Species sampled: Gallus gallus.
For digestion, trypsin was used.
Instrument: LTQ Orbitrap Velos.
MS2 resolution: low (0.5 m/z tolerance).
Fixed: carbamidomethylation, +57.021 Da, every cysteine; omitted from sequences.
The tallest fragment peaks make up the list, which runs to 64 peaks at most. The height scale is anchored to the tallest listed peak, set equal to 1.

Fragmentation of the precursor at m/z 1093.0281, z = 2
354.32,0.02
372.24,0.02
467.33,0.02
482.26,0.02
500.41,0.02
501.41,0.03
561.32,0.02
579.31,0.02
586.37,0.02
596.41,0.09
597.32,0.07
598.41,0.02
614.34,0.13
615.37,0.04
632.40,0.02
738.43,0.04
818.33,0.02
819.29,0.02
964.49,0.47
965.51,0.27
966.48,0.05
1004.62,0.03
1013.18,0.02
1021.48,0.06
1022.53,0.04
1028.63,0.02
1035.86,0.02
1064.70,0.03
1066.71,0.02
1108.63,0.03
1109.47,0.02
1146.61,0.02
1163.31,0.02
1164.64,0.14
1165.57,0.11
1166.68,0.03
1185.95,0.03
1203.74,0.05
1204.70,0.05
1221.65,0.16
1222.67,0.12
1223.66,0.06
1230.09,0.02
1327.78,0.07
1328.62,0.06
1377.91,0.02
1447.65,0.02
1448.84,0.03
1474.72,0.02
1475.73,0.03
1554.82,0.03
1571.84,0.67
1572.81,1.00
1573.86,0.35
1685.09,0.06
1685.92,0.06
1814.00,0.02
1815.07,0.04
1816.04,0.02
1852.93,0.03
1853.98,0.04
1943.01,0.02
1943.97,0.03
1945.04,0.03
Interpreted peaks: y12 1571.84, y7 964.49, y7 isotope 965.51, b10 1221.65, y9 1164.64, b5 614.34, b10 isotope 1222.67, y9 isotope 1165.57, b5-H2O 596.41, y10 1327.78, b8 1021.48, y10 isotope 1328.62, b10-H2O 1203.74, y5 738.43, b8 isotope 1022.53, b5 isotope 615.37, b4 501.41, b8-NH3 1004.62, b9 1108.63, y12-NH3 1554.82, b15 1852.93, b12 isotope 1448.84, b12 1447.65, b3 372.24, b3-H2O 354.32, a5 586.37, y15 1943.01, y9-H2O 1146.61, y11 1474.72, b9 isotope 1109.47
Top candidate: NKEEIPFYSIPEFEEWK
Reliability: 99%
PTMs: none; Chemical formula: C104H145N21O31; Mass error: +0.1 ppm; Bonds covered: 11 of 16; From protein: DNA topoisomerase 2-alpha (TOP2A, O42130); Location: 584-600; Species: Gallus gallus; Stretches of unproven order: N1-K2, P11-E12, F13-E15, W16-K17